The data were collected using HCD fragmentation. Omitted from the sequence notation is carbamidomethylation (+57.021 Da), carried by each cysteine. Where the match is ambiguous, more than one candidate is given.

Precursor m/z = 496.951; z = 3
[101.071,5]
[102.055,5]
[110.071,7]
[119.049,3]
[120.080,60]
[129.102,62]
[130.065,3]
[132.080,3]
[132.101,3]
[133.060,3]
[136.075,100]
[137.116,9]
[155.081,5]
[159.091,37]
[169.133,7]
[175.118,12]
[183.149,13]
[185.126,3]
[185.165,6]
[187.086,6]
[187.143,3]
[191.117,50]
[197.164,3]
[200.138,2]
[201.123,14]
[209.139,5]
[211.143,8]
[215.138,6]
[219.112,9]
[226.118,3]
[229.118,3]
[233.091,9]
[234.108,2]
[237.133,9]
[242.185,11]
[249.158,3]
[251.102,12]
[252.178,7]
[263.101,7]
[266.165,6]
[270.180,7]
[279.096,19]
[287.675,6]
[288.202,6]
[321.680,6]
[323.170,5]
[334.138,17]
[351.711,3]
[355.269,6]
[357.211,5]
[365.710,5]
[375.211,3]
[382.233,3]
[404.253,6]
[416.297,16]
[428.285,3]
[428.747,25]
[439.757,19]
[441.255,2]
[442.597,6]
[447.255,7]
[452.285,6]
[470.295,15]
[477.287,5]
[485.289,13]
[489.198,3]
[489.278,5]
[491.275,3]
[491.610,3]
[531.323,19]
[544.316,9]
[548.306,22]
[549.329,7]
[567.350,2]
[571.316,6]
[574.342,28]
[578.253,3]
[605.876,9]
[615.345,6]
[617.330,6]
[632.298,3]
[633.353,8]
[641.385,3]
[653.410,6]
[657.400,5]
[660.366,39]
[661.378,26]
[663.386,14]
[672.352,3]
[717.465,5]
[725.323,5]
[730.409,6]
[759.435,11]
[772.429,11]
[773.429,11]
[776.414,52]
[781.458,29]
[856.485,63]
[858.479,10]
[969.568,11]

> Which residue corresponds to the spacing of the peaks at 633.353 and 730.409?
Between the peaks lies a gap of 97.056, matching proline (P), for which the residue mass is 97.053.

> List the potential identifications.
YDLKLPVEDKIR
Match confidence: 0.99

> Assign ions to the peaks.
* 102.055 = E immonium
* 136.075 = Y immonium
* 175.118 = y(1)+
* 200.138 = y(3)-NH3++
* 251.102 = a(2)+
* 266.165 = y(4)++
* 279.096 = b(2)+
* 288.202 = y(2)+
* 321.680 = y(5)-H2O++
* 355.269 = int LKL
* 357.211 = int DLK
* 365.710 = b(6)++
* 404.253 = y(10)+++
* 416.297 = y(3)+
* 428.747 = y(7)++
* 442.597 = y(11)+++
* 470.295 = int DLKL
* 485.289 = y(8)++
* 491.275 = precursor-NH3+++
* 491.610 = precursor-NH3+++ isotope
* 531.323 = y(4)+
* 549.329 = y(9)++
* 605.876 = y(10)++
* 615.345 = b(5)-H2O+
* 633.353 = b(5)+
* 660.366 = y(5)+
* 663.386 = y(11)++
* 730.409 = b(6)+
* 759.435 = y(6)+
* 856.485 = y(7)+
* 969.568 = y(8)+